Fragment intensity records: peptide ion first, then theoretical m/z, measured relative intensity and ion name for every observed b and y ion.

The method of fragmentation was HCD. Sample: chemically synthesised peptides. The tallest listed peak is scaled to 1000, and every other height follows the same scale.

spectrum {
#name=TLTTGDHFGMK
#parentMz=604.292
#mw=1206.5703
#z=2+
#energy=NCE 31
(147.113,77) [y1]
(215.139,520) [b2]
(278.153,23) [y2]
(316.187,74) [b3]
(335.175,57) [y3]
(396.179,35) [y7^2]
(446.703,112) [y8^2]
(482.243,127) [y4]
(497.227,276) [y9^2]
(553.769,53) [y10^2]
(619.302,202) [y5]
(726.342,16) [b7]
(734.329,48) [y6]
(791.350,313) [y7]
(873.410,16) [b8]
(892.398,389) [y8]
(930.432,11) [b9]
(993.446,1000) [y9]
(1061.472,15) [b10]
(1106.530,27) [y10]
}

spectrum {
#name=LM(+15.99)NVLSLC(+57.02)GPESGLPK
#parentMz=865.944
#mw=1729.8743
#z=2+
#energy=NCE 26
(147.113,6) [y1]
(244.166,507) [y2]
(261.127,405) [b2]
(357.250,20) [y3]
(375.170,398) [b3]
(414.271,63) [y4]
(474.238,865) [b4]
(501.303,92) [y5]
(587.322,269) [b5]
(629.329,38) [y12^2]
(630.346,7) [y6]
(674.354,98) [b6]
(727.398,148) [y7]
(735.885,28) [y14^2]
(784.420,514) [y8]
(787.438,91) [b7]
(809.402,41) [y15^2]
(944.451,703) [y9]
(947.469,60) [b8]
(1004.490,27) [b9]
(1057.535,367) [y10]
(1144.567,1000) [y11]
(1230.586,8) [b11]
(1257.651,898) [y12]
(1317.618,8) [b12]
(1356.719,80) [y13]
(1374.639,7) [b13]
(1470.762,227) [y14]
(1487.723,65) [b14]
}

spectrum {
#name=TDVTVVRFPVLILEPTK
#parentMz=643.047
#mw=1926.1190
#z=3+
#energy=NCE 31
(147.113,54) [y1]
(217.082,557) [b2]
(248.160,32) [y2]
(316.150,132) [b3]
(345.213,505) [y3]
(350.716,10) [y6^2]
(386.222,23) [b7^2]
(417.198,65) [b4]
(459.756,6) [b8^2]
(474.256,83) [y4]
(505.318,17) [y9^2]
(508.282,33) [b9^2]
(516.266,8) [b5]
(557.816,18) [b10^2]
(587.340,176) [y5]
(614.358,11) [b11^2]
(656.903,77) [y11^2]
(700.424,157) [y6]
(706.437,324) [y12^2]
(755.971,396) [y13^2]
(771.436,32) [b7]
(806.495,1000) [y14^2]
(813.508,196) [y7]
(856.029,536) [y15^2]
(912.576,58) [y8]
(913.543,132) [y16^2]
(918.504,63) [b8]
(1009.629,43) [y9]
(1114.625,55) [b10]
(1156.698,24) [y10]
(1227.710,32) [b11]
}

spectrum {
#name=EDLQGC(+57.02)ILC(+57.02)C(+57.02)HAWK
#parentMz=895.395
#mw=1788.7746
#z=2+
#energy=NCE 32
(147.113,241) [y1]
(245.077,696) [b2]
(333.192,333) [y2]
(358.161,252) [b3]
(404.229,224) [y3]
(486.219,51) [b4]
(541.288,264) [y4]
(543.241,38) [b5]
(652.788,109) [y10^2]
(701.319,325) [y5]
(703.272,53) [b6]
(716.818,109) [y11^2]
(773.360,46) [y12^2]
(816.356,51) [b7]
(861.349,762) [y6]
(974.434,886) [y7]
(1087.518,417) [y8]
(1247.548,266) [y9]
(1304.570,1000) [y10]
(1432.628,106) [y11]
}

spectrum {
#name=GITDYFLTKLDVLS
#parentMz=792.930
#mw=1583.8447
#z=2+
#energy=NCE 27
(106.050,113) [y1]
(171.113,439) [b2]
(219.134,1000) [y2]
(272.160,230) [b3]
(387.187,255) [b4]
(550.251,280) [b5]
(634.332,285) [b11^2]
(657.353,204) [y11^2]
(674.408,288) [y6]
(683.866,207) [b12^2]
(697.319,306) [b6]
(764.419,652) [y13^2]
(775.456,426) [y7]
(810.403,201) [b7]
(888.540,453) [y8]
(911.451,177) [b8]
(1035.609,483) [y9]
(1039.546,81) [b9]
(1152.630,198) [b10]
(1198.672,119) [y10]
(1267.657,722) [b11]
(1313.699,101) [y11]
(1366.725,839) [b12]
(1414.746,88) [y12]
}

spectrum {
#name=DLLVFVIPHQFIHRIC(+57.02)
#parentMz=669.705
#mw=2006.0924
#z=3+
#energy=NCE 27
(179.048,56) [y1]
(229.118,417) [b2]
(292.133,18) [y2]
(342.202,476) [b3]
(441.271,110) [b4]
(448.234,21) [y3]
(555.785,59) [y8^2]
(585.293,21) [y4]
(588.339,29) [b5]
(604.311,509) [y9^2]
(660.853,181) [y10^2]
(687.408,17) [b6]
(710.388,245) [y11^2]
(783.922,1000) [y12^2]
(833.456,574) [y13^2]
(845.445,20) [y6]
(889.998,224) [y14^2]
(973.504,25) [y7]
(1110.562,19) [y8]
(1207.615,112) [y9]
}

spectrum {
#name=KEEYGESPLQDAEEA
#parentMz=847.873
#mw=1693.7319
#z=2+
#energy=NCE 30
(219.098,264) [y2]
(258.145,98) [b2]
(348.140,129) [y3]
(387.187,204) [b3]
(412.177,17) [b7^2]
(419.177,27) [y4]
(460.703,114) [b8^2]
(517.245,57) [b9^2]
(534.204,39) [y5]
(550.251,270) [b4]
(581.275,119) [b10^2]
(607.272,105) [b5]
(638.788,488) [b11^2]
(662.263,67) [y6]
(674.307,254) [b12^2]
(736.315,635) [b6]
(738.828,94) [b13^2]
(775.347,44) [y7]
(823.347,1000) [b7]
(872.400,259) [y8]
(920.400,59) [b8]
(959.432,85) [y9]
(1033.484,663) [b9]
(1145.496,31) [y11]
(1161.542,377) [b10]
(1276.569,228) [b11]
(1347.606,172) [b12]
(1476.649,132) [b13]
}

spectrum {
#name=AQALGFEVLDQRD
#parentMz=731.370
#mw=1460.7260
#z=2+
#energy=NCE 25
(134.045,42) [y1]
(200.103,660) [b2]
(271.140,909) [b3]
(290.146,42) [y2]
(384.224,234) [b4]
(418.204,315) [y3]
(441.246,77) [b5]
(533.231,274) [y4]
(588.314,128) [b6]
(596.304,36) [y10^2]
(631.822,100) [y11^2]
(646.315,289) [y5]
(664.852,76) [b12^2]
(695.852,70) [y12^2]
(717.357,102) [b7]
(745.384,282) [y6]
(816.425,74) [b8]
(874.427,387) [y7]
(1021.495,259) [y8]
(1078.516,1000) [y9]
(1191.600,306) [y10]
(1262.638,360) [y11]
}

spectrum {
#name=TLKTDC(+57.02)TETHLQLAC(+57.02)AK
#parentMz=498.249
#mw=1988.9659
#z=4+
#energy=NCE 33
(147.113,1000) [y1]
(215.139,310) [b2]
(218.150,343) [y2]
(314.173,126) [y8^3]
(378.181,267) [y3]
(449.218,406) [y4]
(470.755,270) [y8^2]
(521.279,281) [y9^2]
(559.309,137) [b5]
(562.302,361) [y5]
(585.800,135) [y10^2]
(592.619,297) [y15^3]
(630.313,109) [y16^3]
(636.324,218) [y11^2]
(690.360,528) [y6]
(773.853,218) [y13^2]
(803.444,365) [y7]
(824.377,427) [y14^2]
}

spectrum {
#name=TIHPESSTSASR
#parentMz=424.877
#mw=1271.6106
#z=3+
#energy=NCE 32
(167.098,11) [y3^2]
(175.119,300) [y1]
(215.139,21) [b2]
(262.151,291) [y2]
(289.650,25) [b5^2]
(333.188,428) [y3]
(352.198,563) [b3]
(420.220,1000) [y4]
(427.206,25) [b8^2]
(521.268,293) [y5]
(578.293,106) [b5]
(608.300,57) [y6]
(665.325,100) [b6]
(695.332,23) [y7]
(752.357,83) [b7]
(921.427,43) [y9]
}

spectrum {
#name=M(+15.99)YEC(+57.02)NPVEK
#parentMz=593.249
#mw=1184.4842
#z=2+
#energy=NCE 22
(147.113,219) [y1]
(276.155,230) [y2]
(311.106,497) [b2]
(375.224,24) [y3]
(438.200,31) [y7^2]
(440.149,375) [b3]
(472.277,395) [y4]
(519.732,23) [y8^2]
(586.320,252) [y5]
(600.179,67) [b4]
(714.222,147) [b5]
(746.350,667) [y6]
(811.275,22) [b6]
(875.393,1000) [y7]
(910.343,113) [b7]
(1038.456,190) [y8]
(1039.386,139) [b8]
}

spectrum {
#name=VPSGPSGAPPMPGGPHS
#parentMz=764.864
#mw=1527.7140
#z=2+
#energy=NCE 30
(197.128,92) [b2]
(243.109,52) [y2]
(284.160,47) [b3]
(340.162,75) [y3]
(341.182,78) [b4]
(397.183,44) [y4]
(438.235,11) [b5]
(438.705,69) [y9^2]
(454.204,31) [y5]
(525.267,22) [b6]
(551.257,544) [y6]
(582.288,39) [b7]
(594.777,58) [y13^2]
(623.288,49) [y14^2]
(653.325,361) [b8]
(666.804,15) [y15^2]
(682.298,38) [y7]
(712.343,79) [b16^2]
(715.330,466) [y16^2]
(750.378,19) [b9]
(779.350,93) [y8]
(847.431,4) [b10]
(876.403,1000) [y9]
(947.440,55) [y10]
(978.471,107) [b11]
(1004.462,70) [y11]
(1075.524,4) [b12]
(1091.494,35) [y12]
(1132.546,8) [b13]
(1188.547,79) [y13]
(1189.567,66) [b14]
(1245.568,55) [y14]
(1332.600,115) [y15]
(1429.653,10) [y16]
}

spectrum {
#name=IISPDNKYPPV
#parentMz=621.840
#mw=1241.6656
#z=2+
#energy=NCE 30
(215.139,485) [y2]
(227.175,501) [b2]
(312.192,1000) [y3]
(314.207,155) [b3]
(465.240,384) [y8^2]
(475.255,68) [y4]
(508.756,158) [y9^2]
(603.350,23) [y5]
(640.330,11) [b6]
(717.393,59) [y6]
(768.425,12) [b7]
(832.420,66) [y7]
(929.473,147) [y8]
(931.488,119) [b8]
(1016.505,173) [y9]
(1028.541,18) [b9]
(1129.589,18) [y10]
}

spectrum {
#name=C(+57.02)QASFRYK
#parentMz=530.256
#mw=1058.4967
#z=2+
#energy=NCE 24
(147.113,206) [y1]
(289.096,547) [b2]
(310.176,41) [y2]
(360.134,201) [b3]
(375.671,26) [b6^2]
(447.166,69) [b4]
(450.240,37) [y7^2]
(457.203,89) [b7^2]
(466.277,79) [y3]
(613.346,113) [y4]
(700.378,481) [y5]
(750.335,73) [b6]
(771.415,1000) [y6]
(899.473,27) [y7]
(913.398,125) [b7]
}